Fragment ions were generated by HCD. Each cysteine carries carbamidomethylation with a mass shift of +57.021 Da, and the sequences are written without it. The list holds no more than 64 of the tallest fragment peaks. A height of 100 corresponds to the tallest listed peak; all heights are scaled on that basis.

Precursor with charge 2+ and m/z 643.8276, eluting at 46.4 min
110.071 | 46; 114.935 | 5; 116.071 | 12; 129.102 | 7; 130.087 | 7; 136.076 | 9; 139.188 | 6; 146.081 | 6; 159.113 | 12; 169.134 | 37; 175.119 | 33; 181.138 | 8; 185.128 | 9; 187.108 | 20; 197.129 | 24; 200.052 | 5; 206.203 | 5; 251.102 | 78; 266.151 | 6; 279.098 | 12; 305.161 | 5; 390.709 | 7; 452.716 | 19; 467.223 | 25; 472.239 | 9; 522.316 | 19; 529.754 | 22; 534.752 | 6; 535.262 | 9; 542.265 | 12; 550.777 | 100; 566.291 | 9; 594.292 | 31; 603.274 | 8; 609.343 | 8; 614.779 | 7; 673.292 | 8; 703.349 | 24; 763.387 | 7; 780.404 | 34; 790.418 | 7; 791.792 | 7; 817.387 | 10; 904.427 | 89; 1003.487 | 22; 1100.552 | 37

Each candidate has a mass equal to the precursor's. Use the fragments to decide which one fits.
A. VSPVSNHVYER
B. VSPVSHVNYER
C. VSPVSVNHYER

A
Matching the b and y ions to the spectrum gives 12 for A, 10 for B and 10 for C.

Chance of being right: 99%
Peaks accounted for: {"175.119": "y1", "467.223": "y3", "566.291": "y4", "703.349": "y5", "817.387": "y6", "904.427": "y7", "452.716": "y7^2+", "1003.487": "y8", "1100.552": "y9", "550.777": "y9^2+", "594.292": "y10^2+", "187.108": "b2", "542.265": "y9-NH3^2+", "266.151": "b3-H2O", "159.113": "a2", "169.134": "internal PV-CO", "197.129": "internal PV", "535.262": "internal PVSNH", "110.071": "imm. H", "136.076": "imm. Y"}